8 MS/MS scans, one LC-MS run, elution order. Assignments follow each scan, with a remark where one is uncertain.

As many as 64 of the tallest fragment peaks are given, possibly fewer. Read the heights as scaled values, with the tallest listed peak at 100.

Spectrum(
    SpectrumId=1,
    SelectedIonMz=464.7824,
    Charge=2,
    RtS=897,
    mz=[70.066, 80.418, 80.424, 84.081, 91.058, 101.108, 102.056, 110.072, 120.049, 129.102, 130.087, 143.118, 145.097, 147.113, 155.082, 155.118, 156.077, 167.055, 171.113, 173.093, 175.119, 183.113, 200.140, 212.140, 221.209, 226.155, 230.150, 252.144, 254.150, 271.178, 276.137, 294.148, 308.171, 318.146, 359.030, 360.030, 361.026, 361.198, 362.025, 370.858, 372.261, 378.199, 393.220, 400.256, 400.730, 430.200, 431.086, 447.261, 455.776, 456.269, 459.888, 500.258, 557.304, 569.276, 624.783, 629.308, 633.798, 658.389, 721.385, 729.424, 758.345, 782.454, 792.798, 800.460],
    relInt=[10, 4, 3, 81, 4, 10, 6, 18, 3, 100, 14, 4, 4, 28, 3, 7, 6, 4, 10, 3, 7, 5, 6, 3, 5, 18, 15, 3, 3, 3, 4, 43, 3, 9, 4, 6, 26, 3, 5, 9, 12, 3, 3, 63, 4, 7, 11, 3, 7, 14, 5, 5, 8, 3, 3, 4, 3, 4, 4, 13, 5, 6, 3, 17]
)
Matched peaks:
70.07 Imm-P
84.08 Imm-K-NH3
101.11 a1
129.10 y1-H2O
130.09 y1-NH3
147.11 y1
183.11 b2-NH3
200.14 b2
254.15 b3-NH3
271.18 b3
372.26 y3
400.73 y9 2+
455.78 precursor-H2O 2+
456.27 precursor-NH3 2+
557.30 b7
658.39 y7
729.42 y8
782.45 b9
800.46 y9
Best hit: KAAGGATPKK (near certain, 99%)
Formula: C40H73N13O12 | Calculated monoisotopic mass: 927.5502 Da | Bonds covered: 5 of 9 | Organism: Homo sapiens

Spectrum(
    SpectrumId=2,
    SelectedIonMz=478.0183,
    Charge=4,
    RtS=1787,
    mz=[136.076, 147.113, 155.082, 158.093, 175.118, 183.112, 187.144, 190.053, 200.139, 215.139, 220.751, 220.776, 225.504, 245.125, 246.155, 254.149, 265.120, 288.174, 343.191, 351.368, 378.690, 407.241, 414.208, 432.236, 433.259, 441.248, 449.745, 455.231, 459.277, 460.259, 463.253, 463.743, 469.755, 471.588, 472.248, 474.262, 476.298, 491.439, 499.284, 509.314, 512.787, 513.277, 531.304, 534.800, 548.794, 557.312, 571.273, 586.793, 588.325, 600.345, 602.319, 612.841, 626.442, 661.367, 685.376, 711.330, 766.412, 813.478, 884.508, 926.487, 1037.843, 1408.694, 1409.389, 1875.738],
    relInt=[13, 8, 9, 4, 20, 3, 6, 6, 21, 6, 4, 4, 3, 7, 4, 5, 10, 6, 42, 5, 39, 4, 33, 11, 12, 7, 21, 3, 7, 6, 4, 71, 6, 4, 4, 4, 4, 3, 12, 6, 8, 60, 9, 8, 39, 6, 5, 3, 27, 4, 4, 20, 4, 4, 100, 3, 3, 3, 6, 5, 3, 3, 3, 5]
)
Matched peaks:
155.08 int PG
158.09 y1-NH3
175.12 y1
200.14 int AK
246.16 y2
254.15 int PGV
343.19 y6 2+
378.69 b7 2+
407.24 y7 2+
414.21 b8 2+
432.24 y3
441.25 b13 3+
455.23 b9-NH3 2+
460.26 b14 3+
463.74 b9 2+
513.28 b10 2+
531.30 y4
548.79 b11 2+
588.33 y5
612.84 b12 2+
661.37 b13 2+
685.38 y6
813.48 y7
884.51 y8
926.49 b9
Best hit: RRAEAGDAVVAKPGVWAR (near certain, 99%)
Formula: C83H137N29O23 | Calculated monoisotopic mass: 1908.0442 Da | Bonds covered: 11 of 17 | Organism: Homo sapiens

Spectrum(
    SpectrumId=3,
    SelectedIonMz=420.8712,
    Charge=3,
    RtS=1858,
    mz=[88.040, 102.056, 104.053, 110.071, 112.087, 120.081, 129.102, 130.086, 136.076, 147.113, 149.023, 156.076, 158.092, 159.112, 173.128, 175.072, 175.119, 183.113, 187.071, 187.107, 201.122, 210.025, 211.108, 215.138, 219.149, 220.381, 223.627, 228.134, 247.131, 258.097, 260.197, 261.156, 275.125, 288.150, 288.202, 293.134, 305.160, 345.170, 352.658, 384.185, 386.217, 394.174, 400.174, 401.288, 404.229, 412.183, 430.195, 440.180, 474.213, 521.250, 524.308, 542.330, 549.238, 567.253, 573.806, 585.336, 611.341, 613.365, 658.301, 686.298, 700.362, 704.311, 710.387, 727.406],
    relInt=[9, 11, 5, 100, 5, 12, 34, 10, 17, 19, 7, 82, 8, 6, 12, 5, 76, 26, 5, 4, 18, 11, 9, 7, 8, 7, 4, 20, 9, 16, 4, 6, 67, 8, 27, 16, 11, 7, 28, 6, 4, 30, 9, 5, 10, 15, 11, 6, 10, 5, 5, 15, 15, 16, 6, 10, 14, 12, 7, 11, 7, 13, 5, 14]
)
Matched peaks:
104.05 Imm-M
129.10 y1-H2O
130.09 y1-NH3
136.08 Imm-Y
147.11 y1
159.11 a2
187.11 b2
260.20 y2
288.15 b3
345.17 b4
384.19 b5-H2O
549.24 b6
Best hit: SVTGGM[Oxidation]CSVYLK (likely, 80%) or none of these (long shot, 20%)

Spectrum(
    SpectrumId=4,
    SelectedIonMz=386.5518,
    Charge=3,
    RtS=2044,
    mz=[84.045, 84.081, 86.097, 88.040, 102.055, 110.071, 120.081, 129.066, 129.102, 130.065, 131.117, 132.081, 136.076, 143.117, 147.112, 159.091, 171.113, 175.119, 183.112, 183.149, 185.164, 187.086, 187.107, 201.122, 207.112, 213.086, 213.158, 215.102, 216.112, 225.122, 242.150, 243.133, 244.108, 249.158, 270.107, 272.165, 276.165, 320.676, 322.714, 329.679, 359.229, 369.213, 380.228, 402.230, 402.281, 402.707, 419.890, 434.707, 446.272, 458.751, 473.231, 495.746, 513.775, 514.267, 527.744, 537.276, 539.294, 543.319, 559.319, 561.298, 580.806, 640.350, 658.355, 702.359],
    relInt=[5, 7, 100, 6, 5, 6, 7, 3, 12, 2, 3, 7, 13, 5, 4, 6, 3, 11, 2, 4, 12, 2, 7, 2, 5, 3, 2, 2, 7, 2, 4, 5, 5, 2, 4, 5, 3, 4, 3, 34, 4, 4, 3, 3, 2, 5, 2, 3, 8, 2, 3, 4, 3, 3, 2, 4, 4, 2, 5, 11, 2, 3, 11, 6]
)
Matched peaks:
84.05 Imm-Q-NH3
86.10 Imm-L/I
110.07 Imm-H
136.08 Imm-Y
175.12 y1
225.12 b2-NH3
242.15 b2
276.17 y2
320.68 y5 2+
458.75 y7 2+
513.78 y8-H2O 2+
514.27 y8-NH3 2+
640.35 y5
Best hit: IQYLNHITR (very likely, 95%)
Formula: C52H84N16O14 | Calculated monoisotopic mass: 1156.6353 Da | Bonds covered: 4 of 8 | Organism: Homo sapiens

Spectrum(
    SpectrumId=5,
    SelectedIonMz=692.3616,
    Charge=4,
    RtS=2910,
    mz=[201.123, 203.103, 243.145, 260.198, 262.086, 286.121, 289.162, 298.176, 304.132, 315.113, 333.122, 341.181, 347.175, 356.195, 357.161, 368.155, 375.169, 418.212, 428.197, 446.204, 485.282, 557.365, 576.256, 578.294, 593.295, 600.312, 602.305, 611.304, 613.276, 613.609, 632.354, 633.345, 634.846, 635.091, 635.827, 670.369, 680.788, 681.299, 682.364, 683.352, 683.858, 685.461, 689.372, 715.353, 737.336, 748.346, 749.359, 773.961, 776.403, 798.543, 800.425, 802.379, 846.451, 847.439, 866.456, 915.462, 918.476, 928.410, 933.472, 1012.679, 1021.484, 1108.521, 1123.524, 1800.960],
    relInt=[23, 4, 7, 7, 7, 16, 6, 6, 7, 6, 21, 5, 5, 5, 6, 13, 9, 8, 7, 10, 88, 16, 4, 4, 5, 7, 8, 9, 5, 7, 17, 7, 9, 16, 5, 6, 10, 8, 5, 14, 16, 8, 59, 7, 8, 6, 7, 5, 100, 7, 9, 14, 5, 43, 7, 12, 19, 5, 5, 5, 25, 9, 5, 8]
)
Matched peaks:
203.10 a2
260.20 y2
368.16 b3
557.37 y5
634.85 y24 4+
685.46 y6
773.96 y14 2+
798.54 y7
800.43 y23 3+
928.41 b18 2+
1012.68 y9
Best hit: TEHASGIGDHSQHGPGWTLLKPSLIK (very likely, 90%)
Formula: C123H192N36O37 | Calculated monoisotopic mass: 2765.4249 Da | Bonds covered: 9 of 25 | Organism: Homo sapiens

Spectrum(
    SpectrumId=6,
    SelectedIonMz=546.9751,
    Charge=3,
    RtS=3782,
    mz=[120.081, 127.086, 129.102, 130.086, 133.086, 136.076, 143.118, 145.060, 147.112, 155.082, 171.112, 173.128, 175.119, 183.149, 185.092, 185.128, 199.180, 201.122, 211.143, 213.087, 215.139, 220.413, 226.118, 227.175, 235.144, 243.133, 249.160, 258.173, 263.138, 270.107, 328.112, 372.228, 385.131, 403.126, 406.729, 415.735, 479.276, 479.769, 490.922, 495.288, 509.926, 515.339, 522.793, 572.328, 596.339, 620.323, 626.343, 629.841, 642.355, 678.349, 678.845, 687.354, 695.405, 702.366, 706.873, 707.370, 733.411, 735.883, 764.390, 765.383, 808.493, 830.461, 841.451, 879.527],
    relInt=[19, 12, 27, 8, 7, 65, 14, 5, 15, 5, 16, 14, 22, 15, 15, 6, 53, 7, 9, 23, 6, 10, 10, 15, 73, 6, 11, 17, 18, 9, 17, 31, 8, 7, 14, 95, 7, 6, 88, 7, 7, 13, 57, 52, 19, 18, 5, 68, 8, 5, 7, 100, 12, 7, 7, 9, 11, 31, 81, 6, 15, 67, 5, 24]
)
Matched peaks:
129.10 y1-H2O
130.09 y1-NH3
136.08 Imm-Y
147.11 y1
199.18 a2
227.18 b2
596.34 y5
642.36 y12 2+
695.41 y6
706.87 y13 2+
707.37 y13 2+ iso1
808.49 y7
879.53 y8
Best hit: LLETCSIALVGKYTK (near certain, 99%)
Formula: C74H127N17O22S | Calculated monoisotopic mass: 1637.9062 Da | Bonds covered: 7 of 14 | Organism: Homo sapiens

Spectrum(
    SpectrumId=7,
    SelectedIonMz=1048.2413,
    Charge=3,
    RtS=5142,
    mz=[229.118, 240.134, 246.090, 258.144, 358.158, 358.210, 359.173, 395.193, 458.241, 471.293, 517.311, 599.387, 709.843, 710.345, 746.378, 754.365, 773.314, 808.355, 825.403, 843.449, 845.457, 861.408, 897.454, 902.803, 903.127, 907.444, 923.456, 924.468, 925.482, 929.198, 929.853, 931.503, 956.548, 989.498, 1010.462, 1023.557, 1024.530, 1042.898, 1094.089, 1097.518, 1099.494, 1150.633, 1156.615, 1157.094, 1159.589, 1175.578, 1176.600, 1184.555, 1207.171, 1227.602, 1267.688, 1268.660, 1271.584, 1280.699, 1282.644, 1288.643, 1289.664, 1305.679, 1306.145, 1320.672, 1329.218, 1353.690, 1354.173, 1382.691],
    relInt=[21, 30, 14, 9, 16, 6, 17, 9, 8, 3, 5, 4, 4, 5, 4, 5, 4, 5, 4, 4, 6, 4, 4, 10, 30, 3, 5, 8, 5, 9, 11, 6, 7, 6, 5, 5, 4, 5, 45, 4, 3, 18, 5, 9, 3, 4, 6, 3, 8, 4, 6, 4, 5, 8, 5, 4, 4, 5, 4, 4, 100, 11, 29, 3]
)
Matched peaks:
229.12 b2
240.13 int GTV-H2O
258.14 int GTV
358.16 b3
358.21 int PFL
471.29 int PFLL
843.45 b7
931.50 y18 2+
956.55 b8
1094.09 y21 2+
1150.63 y22 2+
1207.17 y23 2+
1280.70 y24 2+
1329.22 y25 2+
Best hit: DLEKPFLLPVEAVYSVPGRGTVVTGTLER (very likely, 90%)
Formula: C143H232N36O43 | Calculated monoisotopic mass: 3141.7074 Da | Bonds covered: 8 of 28 | Organism: Homo sapiens
Likely also present: MNIVPIVNTNDAVVPPAEPNSDLQGVNVISVKDNDSLAAR (4+), giving b2 246.09, b3 359.17, b4 458.24, y7 746.38, y9 989.50, b12 1282.64

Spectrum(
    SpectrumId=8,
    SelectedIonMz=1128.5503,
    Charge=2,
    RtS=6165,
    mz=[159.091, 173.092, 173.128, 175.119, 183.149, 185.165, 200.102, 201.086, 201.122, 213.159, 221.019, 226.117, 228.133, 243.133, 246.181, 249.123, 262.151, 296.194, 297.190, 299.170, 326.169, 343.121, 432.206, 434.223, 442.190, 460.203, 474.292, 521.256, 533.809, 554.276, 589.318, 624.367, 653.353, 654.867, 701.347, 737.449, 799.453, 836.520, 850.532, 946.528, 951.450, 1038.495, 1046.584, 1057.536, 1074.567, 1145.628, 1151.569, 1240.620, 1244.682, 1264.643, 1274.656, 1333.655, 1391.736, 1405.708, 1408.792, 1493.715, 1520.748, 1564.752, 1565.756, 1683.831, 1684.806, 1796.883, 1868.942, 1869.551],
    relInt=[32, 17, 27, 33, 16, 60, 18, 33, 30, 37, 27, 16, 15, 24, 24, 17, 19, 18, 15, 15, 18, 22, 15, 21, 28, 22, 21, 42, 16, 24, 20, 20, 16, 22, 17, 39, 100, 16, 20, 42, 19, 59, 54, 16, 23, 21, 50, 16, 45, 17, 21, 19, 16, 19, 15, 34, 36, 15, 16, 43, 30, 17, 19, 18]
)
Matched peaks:
173.09 a2
201.09 b2
246.18 y2
299.17 int GIQ
326.17 int PLD
474.29 y4
589.32 y5
799.45 y7
946.53 y8
1244.68 y11
Best hit: EAFTDADNFGIQFPLDLDVK via the M+1 peak (very likely, 90%)
Formula: C103H151N23O34 | Calculated monoisotopic mass: 2254.0794 Da | Bonds covered: 7 of 19

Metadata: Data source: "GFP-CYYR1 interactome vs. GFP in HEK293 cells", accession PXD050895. The material is from Homo sapiens. Conditions of this sample: strain: HEK293; material: cell lysate; extract: GFP-Trap affinity pull-down. Proteins were digested with trypsin. Fragmentation was carried out by HCD, with Q Exactive HF-X as the instrument.